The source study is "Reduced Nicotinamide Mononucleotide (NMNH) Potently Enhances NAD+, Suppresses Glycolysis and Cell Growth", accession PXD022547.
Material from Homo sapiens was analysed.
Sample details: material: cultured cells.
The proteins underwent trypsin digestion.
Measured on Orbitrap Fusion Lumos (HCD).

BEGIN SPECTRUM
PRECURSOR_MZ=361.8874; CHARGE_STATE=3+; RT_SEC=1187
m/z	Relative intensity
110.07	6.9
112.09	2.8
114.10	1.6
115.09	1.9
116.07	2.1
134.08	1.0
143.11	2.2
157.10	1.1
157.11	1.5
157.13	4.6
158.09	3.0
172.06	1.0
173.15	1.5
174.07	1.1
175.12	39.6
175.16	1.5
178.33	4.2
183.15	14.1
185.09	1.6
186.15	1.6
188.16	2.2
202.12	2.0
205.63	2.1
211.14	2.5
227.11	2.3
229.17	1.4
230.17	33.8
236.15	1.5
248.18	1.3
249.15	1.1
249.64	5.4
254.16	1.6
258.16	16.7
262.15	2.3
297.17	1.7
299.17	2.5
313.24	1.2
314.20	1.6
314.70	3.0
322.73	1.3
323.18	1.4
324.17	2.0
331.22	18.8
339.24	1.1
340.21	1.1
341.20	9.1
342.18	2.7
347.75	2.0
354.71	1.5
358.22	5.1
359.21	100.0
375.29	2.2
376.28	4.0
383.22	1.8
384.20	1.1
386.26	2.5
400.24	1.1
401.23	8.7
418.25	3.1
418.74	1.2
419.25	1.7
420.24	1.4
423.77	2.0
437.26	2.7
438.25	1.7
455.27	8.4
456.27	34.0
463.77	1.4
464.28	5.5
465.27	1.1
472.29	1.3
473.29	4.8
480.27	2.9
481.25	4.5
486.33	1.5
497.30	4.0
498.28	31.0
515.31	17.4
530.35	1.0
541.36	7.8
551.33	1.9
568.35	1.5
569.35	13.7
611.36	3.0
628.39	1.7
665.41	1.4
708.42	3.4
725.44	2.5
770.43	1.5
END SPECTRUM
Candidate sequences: {"(tmt)-EPLPSRR": "99%"}
Chemical formula: C44[13C]4H83N14[15N]O13
Precursor mass error: +0.4 ppm
Neutral mass: 1082.640 Da
Annotated peaks: 112.09 (imm. R-NH3) | 157.10 (internal PS-CO) | 157.11 (y1-H2O) | 158.09 (y1-NH3) | 175.12 (y1) | 183.15 (internal PL-CO) | 185.09 (internal PS) | 211.14 (internal PL) | 230.17 (whole tag) | 249.15 (y4-H2O^2+) | 249.64 (y4-NH3^2+) | 258.16 (y4^2+) | 314.20 (y2-NH3) | 314.70 (y5^2+) | 323.18 (internal PSR-H2O) | 331.22 (y2) | 341.20 (internal PSR) | 354.71 (y6-NH3^2+) | 359.21 (b1) | 400.24 (y3-H2O) | 401.23 (y3-NH3) | 418.25 (y3) | 455.27 (b6^2+) | 456.27 (b2) | 497.30 (y4-H2O) | 498.28 (y4-NH3) | 515.31 (y4) | 541.36 (a3) | 551.33 (internal PLPSR) | 569.35 (b3) | 611.36 (y5-NH3) | 628.39 (y5) | 708.42 (y6-NH3) | 725.44 (y6)